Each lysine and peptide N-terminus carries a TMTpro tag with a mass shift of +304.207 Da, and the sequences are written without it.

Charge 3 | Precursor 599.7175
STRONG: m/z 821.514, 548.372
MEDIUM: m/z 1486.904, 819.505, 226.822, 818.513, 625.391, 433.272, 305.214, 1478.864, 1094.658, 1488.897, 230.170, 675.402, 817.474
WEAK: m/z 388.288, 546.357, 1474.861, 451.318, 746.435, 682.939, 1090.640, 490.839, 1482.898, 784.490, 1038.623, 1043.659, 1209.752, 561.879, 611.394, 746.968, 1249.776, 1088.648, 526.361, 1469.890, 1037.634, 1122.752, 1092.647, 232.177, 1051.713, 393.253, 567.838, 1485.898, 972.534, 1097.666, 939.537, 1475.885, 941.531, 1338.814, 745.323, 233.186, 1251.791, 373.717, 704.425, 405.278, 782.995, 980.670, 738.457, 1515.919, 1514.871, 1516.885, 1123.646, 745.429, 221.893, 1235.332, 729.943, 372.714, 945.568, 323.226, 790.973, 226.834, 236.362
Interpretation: QIEAAKPK, probability 99%
Monoisotopic mass: 1796.1342 Da; Mass error: -1.9 ppm; Explained intensity: 34%; Cleavages seen: 7 of 7; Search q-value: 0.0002; Order taken from the database: none
Peak identities: 305.214 is tag ion; 405.278 is a(1); 433.272 is b(1); 451.318 is y(1); 490.839 is y(3)^2+; 526.361 is y(4)^2+; 546.357 is b(2); 548.372 is y(2); 561.879 is y(5)^2+; 625.391 is b(6)^2+; 675.402 is b(3); 682.939 is y(7)^2+; 704.425 is int EAAK; 746.435 is b(4); 817.474 is b(5); 980.670 is y(3); 1051.713 is y(4); 1122.752 is y(5); 1249.776 is b(6); 1251.791 is y(6)

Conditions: The sample was digested using trypsin. Spectra were acquired on Orbitrap Fusion Lumos.